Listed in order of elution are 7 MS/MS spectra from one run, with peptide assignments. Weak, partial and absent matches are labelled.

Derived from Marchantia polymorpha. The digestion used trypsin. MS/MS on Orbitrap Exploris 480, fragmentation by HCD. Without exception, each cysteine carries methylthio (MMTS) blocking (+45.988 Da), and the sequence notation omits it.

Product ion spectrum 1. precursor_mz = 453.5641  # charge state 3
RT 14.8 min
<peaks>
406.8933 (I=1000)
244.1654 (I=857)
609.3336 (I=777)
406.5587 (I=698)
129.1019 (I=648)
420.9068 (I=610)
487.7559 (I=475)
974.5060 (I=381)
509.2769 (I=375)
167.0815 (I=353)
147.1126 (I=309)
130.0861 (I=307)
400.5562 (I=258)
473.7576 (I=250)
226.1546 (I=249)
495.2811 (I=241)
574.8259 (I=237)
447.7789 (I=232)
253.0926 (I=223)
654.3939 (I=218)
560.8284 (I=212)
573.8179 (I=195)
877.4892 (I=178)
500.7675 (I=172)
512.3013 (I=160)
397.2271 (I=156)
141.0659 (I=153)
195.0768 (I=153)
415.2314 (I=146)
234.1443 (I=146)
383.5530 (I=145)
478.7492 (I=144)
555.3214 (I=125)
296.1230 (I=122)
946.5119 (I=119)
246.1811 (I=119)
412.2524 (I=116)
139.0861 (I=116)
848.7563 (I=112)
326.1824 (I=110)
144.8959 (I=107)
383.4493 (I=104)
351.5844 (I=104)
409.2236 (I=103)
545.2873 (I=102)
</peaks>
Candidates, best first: unassigned

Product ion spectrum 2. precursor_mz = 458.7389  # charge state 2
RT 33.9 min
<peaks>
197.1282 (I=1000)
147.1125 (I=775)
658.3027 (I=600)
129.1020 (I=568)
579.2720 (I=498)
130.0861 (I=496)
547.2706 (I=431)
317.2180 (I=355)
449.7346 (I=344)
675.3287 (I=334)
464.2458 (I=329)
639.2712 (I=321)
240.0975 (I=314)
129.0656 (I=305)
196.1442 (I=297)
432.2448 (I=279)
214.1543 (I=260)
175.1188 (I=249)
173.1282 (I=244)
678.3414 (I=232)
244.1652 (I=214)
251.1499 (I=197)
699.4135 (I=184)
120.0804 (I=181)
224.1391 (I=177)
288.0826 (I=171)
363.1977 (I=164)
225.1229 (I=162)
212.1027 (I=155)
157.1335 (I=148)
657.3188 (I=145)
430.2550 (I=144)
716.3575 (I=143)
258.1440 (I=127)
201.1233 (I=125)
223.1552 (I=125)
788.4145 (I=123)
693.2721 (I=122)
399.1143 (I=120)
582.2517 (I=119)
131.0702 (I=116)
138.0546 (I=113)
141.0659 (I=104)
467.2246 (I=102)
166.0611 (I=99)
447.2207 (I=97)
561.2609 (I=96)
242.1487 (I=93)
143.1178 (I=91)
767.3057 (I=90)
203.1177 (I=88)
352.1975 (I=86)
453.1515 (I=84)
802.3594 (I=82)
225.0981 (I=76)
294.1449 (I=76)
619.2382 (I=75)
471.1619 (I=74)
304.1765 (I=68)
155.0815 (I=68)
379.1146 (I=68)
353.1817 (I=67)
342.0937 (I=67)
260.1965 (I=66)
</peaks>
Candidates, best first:
1. QLQDDGLK | confident, 99%
Assigned peaks: 129.1020 [y1-H2O], 130.0861 [y1-NH3], 147.1125 [y1], 214.1543 [a2], 224.1391 [b2-H2O], 225.1229 [b2-NH3], 242.1487 [b2], 260.1965 [y2], 288.0826 [internal DDG], 317.2180 [y3], 352.1975 [b3-H2O], 353.1817 [b3-NH3], 432.2448 [y4], 449.7346 [parent-H2O++], 467.2246 [b4-H2O], 547.2706 [y5], 582.2517 [b5-H2O], 639.2712 [b6-H2O], 657.3188 [y6-H2O], 658.3027 [y6-NH3], 675.3287 [y6], 788.4145 [y7]

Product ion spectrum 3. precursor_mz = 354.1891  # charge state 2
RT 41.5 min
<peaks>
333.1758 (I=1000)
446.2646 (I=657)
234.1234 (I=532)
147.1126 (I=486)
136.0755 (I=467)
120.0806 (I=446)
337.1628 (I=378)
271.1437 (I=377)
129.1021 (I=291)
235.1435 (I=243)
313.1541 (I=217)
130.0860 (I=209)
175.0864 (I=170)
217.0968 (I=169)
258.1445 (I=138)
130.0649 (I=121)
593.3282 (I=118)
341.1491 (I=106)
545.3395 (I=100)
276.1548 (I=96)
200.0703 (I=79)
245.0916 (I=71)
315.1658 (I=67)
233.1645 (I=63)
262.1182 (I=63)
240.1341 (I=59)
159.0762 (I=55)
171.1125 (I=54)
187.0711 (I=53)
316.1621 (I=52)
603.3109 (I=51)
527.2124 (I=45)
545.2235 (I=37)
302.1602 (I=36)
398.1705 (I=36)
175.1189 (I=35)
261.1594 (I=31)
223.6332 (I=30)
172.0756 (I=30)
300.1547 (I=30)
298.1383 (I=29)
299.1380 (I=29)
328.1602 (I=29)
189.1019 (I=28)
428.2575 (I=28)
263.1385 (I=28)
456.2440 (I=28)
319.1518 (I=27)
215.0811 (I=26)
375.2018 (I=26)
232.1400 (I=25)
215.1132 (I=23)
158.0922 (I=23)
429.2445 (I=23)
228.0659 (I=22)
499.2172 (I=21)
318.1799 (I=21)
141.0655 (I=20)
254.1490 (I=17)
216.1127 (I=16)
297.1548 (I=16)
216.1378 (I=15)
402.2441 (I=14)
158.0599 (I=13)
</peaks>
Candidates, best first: not identified

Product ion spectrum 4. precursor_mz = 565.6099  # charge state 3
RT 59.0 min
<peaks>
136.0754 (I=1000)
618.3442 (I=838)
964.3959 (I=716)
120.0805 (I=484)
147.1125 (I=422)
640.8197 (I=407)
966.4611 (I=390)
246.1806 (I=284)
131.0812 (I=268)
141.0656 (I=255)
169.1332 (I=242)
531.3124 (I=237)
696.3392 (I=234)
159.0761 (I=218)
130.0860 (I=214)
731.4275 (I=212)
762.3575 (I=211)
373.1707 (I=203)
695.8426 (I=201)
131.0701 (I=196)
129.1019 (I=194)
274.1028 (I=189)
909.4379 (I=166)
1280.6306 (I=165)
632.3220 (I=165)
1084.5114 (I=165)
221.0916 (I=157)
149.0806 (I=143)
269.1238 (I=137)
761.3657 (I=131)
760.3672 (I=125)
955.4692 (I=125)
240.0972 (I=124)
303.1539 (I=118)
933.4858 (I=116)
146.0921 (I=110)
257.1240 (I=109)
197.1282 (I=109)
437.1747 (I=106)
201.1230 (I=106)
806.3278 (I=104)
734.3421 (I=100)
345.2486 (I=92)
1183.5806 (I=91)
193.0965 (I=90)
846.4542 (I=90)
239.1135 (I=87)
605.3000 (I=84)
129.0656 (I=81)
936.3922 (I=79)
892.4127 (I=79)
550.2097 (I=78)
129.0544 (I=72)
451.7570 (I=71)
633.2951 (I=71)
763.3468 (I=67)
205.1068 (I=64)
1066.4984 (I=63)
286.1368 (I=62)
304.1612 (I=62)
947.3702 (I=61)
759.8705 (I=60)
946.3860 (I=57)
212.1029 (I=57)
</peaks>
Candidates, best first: no reliable match

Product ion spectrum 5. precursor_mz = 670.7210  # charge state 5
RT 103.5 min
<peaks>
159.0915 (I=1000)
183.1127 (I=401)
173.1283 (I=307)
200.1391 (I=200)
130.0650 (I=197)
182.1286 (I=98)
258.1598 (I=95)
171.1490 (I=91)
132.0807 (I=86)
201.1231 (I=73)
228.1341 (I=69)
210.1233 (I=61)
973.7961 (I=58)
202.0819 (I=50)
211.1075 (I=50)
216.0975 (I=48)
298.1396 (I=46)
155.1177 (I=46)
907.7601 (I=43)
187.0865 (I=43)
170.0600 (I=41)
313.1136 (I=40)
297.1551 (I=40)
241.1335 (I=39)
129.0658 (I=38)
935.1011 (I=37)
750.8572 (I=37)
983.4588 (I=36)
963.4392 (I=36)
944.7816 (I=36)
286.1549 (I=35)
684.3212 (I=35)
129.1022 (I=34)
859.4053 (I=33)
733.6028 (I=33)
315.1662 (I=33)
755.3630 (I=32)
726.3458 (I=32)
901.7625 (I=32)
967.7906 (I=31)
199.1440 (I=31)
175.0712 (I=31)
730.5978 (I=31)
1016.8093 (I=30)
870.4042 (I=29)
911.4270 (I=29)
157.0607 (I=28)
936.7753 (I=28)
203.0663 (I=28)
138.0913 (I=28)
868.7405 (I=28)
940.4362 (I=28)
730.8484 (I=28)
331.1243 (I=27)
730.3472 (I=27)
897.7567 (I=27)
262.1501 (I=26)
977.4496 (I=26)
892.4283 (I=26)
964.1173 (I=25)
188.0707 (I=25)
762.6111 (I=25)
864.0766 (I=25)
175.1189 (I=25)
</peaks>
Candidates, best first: no confident match

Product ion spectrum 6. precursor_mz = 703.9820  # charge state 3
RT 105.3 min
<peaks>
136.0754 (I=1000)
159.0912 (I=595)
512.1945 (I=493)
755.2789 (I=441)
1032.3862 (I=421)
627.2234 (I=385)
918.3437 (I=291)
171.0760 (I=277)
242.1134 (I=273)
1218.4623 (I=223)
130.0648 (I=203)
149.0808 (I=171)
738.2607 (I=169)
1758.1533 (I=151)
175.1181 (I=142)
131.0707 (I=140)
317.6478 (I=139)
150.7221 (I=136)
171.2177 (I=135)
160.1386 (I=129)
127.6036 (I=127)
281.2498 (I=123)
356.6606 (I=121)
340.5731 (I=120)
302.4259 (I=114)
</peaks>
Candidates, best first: no confident match

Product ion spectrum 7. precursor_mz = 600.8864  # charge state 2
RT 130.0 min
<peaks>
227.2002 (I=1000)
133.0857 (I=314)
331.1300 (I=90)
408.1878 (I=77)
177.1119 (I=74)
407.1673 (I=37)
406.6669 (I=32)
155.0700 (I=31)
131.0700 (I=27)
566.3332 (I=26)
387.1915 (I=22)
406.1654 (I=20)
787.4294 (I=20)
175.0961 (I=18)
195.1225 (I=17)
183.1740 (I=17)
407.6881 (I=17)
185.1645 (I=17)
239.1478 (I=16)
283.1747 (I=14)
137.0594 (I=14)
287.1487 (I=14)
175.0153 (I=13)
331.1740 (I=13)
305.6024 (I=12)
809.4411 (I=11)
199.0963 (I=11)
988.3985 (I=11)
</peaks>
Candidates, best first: none found